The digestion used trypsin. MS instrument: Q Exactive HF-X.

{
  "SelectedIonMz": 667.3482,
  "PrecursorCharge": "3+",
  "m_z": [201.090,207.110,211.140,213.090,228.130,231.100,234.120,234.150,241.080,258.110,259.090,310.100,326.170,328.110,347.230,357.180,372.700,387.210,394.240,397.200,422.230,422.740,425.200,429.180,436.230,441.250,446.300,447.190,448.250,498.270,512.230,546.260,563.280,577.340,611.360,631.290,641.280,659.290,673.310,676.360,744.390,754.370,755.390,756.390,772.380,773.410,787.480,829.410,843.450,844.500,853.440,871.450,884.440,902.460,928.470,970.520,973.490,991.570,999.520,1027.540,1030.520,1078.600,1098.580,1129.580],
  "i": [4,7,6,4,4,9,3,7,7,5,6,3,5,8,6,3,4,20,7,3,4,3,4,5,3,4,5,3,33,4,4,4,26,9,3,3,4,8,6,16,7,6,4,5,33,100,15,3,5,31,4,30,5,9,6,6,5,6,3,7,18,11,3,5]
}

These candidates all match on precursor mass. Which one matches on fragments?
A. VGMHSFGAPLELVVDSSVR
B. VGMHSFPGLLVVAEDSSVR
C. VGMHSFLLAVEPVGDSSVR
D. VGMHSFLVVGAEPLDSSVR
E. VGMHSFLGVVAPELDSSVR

Option D, VGMHSFLVVGAEPLDSSVR.

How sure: confident
What each peak is: 448.250 is y4+, 563.280 is y5+, 676.360 is y6+, 773.410 is y7+, 387.210 is y7++, 902.460 is y8+, 973.490 is y9+, 1030.520 is y10+, 1129.580 is y11+, 425.200 is b4+, 512.230 is b5+, 659.290 is b6+, 772.380 is b7+, 871.450 is b8+, 436.230 is b8++, 970.520 is b9+, 1027.540 is b10+, 1098.580 is b11+, 546.260 is y5-NH3+, 755.390 is y7-H2O+, 756.390 is y7-NH3+, 884.440 is y8-H2O+, 641.280 is b6-H2O+, 754.370 is b7-H2O+, 853.440 is b8-H2O+, 397.200 is a4+, 744.390 is a7+, 843.450 is a8+, 258.110 is int(GAE), 326.170 is int(PLD), 357.180 is int(VGAE)